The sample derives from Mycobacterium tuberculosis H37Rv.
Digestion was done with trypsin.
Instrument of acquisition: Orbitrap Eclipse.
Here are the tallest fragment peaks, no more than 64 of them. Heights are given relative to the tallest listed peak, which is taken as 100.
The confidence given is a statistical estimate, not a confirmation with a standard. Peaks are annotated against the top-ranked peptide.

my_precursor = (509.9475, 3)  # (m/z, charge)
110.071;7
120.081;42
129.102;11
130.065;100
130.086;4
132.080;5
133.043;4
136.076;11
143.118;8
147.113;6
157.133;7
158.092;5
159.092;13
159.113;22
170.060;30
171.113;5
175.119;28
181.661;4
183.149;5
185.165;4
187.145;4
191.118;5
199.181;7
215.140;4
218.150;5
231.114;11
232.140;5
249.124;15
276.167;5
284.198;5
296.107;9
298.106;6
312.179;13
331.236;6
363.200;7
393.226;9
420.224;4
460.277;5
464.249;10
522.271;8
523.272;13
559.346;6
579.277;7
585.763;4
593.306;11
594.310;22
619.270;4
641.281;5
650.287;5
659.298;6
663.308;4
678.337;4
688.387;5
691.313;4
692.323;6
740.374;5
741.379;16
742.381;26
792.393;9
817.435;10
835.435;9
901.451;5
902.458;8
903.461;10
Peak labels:
| m/z | ion |
|---|---|
| 147.11 | y(1) +K |
| 218.15 | y(2) +A |
| 331.24 | y(3) +L |
| 460.28 | y(4) +E |
| 559.35 | y(5) +V |
| 688.39 | y(6) +E |
| 817.44 | y(7) +E |
| 171.11 | b(2) +VA |
| 284.20 | b(3) +L |
| 129.10 | y(1)-H2O |
| 130.09 | y(1)-NH3 |
| 143.12 | a(2) |
Sequence: VALLNAEEEVELAK
Estimated probability: 90%
PTMs: none
Precursor mass error: +1.0 ppm
Backbone bonds with an ion: 9 of 13
Source protein: RNA polymerase sigma factor SigA (sigA, P9WGI1)
Position in protein: 238-251
Neutral mass: 1526.821 Da
Residues the ladder does not order: V1-A2, L4-E7
Probable second peptide in the scan: EFFAEFAR [z=2] - y(1) 175.12, y(3) 393.23, y(4) 522.27, y(5) 593.31, y(6) 740.37